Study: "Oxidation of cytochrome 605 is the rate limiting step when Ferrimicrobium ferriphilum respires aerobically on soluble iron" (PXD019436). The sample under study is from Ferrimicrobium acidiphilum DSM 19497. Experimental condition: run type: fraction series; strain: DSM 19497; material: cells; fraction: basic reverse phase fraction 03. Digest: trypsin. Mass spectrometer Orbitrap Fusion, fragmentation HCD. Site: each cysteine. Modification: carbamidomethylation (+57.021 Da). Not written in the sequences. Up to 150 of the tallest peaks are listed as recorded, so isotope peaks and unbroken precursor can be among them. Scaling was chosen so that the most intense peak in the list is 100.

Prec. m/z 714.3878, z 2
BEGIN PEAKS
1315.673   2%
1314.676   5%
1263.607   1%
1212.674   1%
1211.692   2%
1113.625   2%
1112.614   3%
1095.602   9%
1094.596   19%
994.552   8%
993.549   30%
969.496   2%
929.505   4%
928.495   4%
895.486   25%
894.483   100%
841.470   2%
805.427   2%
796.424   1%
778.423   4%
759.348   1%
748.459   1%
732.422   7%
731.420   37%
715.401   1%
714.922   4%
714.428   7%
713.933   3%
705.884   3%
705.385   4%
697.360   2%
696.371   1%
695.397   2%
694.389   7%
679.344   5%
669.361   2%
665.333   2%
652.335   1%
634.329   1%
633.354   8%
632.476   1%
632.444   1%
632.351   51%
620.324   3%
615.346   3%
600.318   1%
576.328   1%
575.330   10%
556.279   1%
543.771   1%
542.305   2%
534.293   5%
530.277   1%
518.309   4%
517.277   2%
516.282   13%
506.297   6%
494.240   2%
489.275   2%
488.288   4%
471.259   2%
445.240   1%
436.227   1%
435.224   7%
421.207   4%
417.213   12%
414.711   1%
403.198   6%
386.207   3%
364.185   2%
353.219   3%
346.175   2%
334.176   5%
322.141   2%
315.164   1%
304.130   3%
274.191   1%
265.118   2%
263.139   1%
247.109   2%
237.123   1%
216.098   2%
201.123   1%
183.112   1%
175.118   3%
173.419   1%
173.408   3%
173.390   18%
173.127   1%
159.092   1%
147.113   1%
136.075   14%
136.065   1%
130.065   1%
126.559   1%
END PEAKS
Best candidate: LGYTVYVGGPFVR, firm
Modified residues: none; Elemental formula: C69H102N16O17; Error: +0.1 ppm; Bond coverage: 10 of 12; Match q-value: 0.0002; Protein: Uncharacterized protein (FEAC_12810, A0A0D8FV17); Residues: 203-215; Species: Ferrimicrobium acidiphilum
Annotated peaks: 894.483 -> y8, 632.351 -> y6, 731.420 -> y7, 993.549 -> y9, 895.486 -> y8+i, 1094.596 -> y10, 136.075 -> Y immonium, 516.282 -> b5-18, 417.213 -> b4-18, 575.330 -> y5, 1095.602 -> y10+i, 633.354 -> y6+i, 994.552 -> y9+i, 732.422 -> y7+i, 435.224 -> b4, 506.297 -> a5, 679.344 -> b6-18, 334.176 -> b3, 534.293 -> b5, 1314.676 -> y12, 705.385 -> precursor-18^2, 518.309 -> y4, 421.207 -> GYTV internal, 304.130 -> GYT-18 internal, 705.884 -> precursor-18^2+i, 620.324 -> y11-18^2, 175.118 -> y1, 669.361 -> a6, 364.185 -> YTV internal, 697.360 -> b6, 265.118 -> YT internal, 322.141 -> GYT internal, 346.175 -> YTV-18 internal, 247.109 -> YT-18 internal, 1315.673 -> y12+i, 576.328 -> y5+i, 263.139 -> VY internal, 201.123 -> TV internal, 436.227 -> b4+i, 237.123 -> YT-28 internal, 796.424 -> b7, 274.191 -> y2, 173.127 -> TV-28 internal, 183.112 -> TV-18 internal
Looks chimeric with: SQVAISWLGVGPGR (2+, m/z 713.89): 216.098 -> b2, 315.164 -> b3, 542.305 -> y6, 841.470 -> y8, 928.495 -> y9, 1112.614 -> y11, 1211.692 -> y12